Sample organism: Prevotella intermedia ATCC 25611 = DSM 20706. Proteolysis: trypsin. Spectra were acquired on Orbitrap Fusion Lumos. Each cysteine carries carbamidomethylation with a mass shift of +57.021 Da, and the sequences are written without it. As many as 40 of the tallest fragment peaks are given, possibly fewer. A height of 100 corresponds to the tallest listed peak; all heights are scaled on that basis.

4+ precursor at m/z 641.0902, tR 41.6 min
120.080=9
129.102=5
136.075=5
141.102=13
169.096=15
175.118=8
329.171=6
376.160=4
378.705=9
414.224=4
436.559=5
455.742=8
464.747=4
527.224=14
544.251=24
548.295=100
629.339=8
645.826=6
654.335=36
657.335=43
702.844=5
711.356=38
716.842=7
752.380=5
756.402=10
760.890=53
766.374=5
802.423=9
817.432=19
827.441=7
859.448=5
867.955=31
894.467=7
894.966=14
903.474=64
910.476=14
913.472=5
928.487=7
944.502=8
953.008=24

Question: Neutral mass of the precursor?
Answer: 2560.332 Da, where the mass equals 4 times (m/z − 1.00728).

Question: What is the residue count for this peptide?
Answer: Number of residues: 24.

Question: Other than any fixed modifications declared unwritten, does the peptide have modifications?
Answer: No.

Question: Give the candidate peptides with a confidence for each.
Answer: PAFGGNIVATIVNPDHRPQMATVR
Certainty: high

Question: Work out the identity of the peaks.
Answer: 120.08 [imm. F], 141.10 [a2], 169.10 [b2], 175.12 [y1], 376.16 [internal FGGN], 436.56 [y11+++], 527.22 [b6-NH3], 544.25 [b6], 548.30 [y9++], 629.34 [a7], 645.83 [y11-NH3++], 654.34 [y11++], 657.34 [b7], 702.84 [y12-NH3++], 711.36 [y12++], 752.38 [y13-NH3++], 756.40 [b8], 760.89 [y13++], 802.42 [y7], 817.43 [y14++], 827.44 [b9], 859.45 [y15-NH3++], 867.96 [y15++], 894.47 [y16-H2O++], 894.97 [y16-NH3++], 903.47 [y16++], 910.48 [b10-H2O], 928.49 [b10], 944.50 [y17-NH3++], 953.01 [y17++]

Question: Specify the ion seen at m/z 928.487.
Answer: You are looking at b10 at m/z 928.487, which corresponds to the first 10 residues (PAFGGNIVAT), charge 1+.

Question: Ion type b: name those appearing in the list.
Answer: b2, b6, b7, b8, b9 and b10.

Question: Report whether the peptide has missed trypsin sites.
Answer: No, none.

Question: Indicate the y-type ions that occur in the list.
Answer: y1, y7, y9, y11, y12, y13, y14, y15, y16 and y17.